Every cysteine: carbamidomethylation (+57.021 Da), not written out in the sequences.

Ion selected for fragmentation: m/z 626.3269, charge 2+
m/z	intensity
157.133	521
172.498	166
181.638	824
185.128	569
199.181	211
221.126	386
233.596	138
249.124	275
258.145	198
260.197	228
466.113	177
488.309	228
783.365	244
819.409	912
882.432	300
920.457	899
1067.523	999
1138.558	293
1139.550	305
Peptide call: LAFTSEDVEIK
Certainty: 99%
Lower-ranked matches: -
Theoretical neutral mass: 1250.6394 Da
Mass error: -0.1 ppm
Share of listed intensity explained: 67%
Protein match: Heat shock protein 70 homolog LHS1 (LHS1, P36016)
Residues: 566-576
Measured neutral mass: 1250.639 Da
Order taken from the database: S5-D7, V8-E9, I10-K11
Matched peaks: 260.197 y2, 488.309 y4, 819.409 y7, 920.457 y8, 1067.523 y9, 1138.558 y10, 185.128 b2, 157.133 a2, 221.126 internal-FT-CO, 249.124 internal-FT

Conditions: The sample analysed here came from Saccharomyces cerevisiae. Conditions of this sample: strain: BY4741; material: isolated vacuoles; genotype: wild type; time: stationary phase. The digest was prepared with trypsin. For these measurements the instrument was Orbitrap Eclipse and fragmentation was done by HCD.